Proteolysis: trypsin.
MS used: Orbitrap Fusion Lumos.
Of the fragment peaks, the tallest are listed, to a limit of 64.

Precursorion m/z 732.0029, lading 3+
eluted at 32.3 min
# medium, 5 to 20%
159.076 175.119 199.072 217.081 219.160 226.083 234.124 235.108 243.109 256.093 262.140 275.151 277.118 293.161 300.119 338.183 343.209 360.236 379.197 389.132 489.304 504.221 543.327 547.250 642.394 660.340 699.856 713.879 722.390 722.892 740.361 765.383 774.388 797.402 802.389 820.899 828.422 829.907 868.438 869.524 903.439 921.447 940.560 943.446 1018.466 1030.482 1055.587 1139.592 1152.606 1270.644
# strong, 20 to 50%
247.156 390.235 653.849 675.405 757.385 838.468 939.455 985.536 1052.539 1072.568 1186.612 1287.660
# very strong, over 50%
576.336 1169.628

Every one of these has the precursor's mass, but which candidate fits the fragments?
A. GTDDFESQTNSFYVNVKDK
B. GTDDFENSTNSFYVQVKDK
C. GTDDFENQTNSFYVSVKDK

Candidate C, GTDDFENQTNSFYVSVKDK. Matches (b and y ions) = 9 for A, 9 for B and 16 for C.

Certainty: very strong, 99%
Matched peaks: [(159.076, "b_2"), (256.093, "b_3-18"), (262.140, "y_2"), (389.132, "b_4"), (390.235, "y_3"), (489.304, "y_4"), (576.336, "y_5"), (675.405, "y_6"), (699.856, "y_12-17^2"), (765.383, "y_13^2"), (820.899, "y_14-18^2"), (829.907, "y_14^2"), (838.468, "y_7"), (903.439, "y_15^2"), (985.536, "y_8"), (1018.466, "y_17^2"), (1072.568, "y_9"), (1186.612, "y_10"), (1270.644, "y_11-17"), (1287.660, "y_11")]